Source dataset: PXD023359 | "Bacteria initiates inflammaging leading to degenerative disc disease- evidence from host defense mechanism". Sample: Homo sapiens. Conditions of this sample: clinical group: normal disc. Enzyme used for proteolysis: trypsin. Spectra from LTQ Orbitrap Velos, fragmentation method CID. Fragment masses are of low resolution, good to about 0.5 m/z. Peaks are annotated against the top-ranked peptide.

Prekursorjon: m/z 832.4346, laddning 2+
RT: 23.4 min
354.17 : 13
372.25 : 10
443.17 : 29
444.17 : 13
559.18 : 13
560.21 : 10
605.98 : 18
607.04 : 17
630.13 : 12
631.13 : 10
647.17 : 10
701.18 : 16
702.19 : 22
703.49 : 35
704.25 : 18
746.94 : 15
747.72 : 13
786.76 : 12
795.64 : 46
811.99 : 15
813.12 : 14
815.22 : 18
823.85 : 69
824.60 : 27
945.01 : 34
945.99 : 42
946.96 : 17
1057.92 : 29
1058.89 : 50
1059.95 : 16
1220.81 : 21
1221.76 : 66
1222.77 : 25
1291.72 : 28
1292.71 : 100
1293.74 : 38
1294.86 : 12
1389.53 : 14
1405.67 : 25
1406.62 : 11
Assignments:
y(5) 559.18
y(6) +A 630.13
y(10) 1058.89
y(11) +Y 1221.76
y(12) +A 1292.71
y(12)++ 647.17
y(13) +I 1405.67
y(13)++ 703.49
y(14)++ +S 746.94
b(3) +(cam)-NSI 372.25
b(4) +A 443.17
b(13) 1389.53
b(3)-H2O 354.17
b(6)-NH3 702.19
b(6)-H2O or y(7) 701.18
p-H2O++ 823.85
y(10) iso1 1059.95
y(11) iso1 1222.77
y(12) iso1 1293.74
y(13) iso1 1406.62
Best hit: (cam)-NSIAYLDEAAGNLKK - fairly confident, 85%
Modified residues: carbamidomethylation on the N-terminus
Calculated monoisotopic mass: 1662.8577 Da
Precursor mass error: -1.8 ppm
Share of listed intensity explained: 59%
Cleavages seen: 8 of 14
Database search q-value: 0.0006
Protein match: Collagen alpha-1(II) chain (COL2A1, P02458)
Protein positions: 1395-1409
Organism: Homo sapiens
Observed mass: 1662.855 Da
Order not shown by the fragments: L6-A9, G11-L13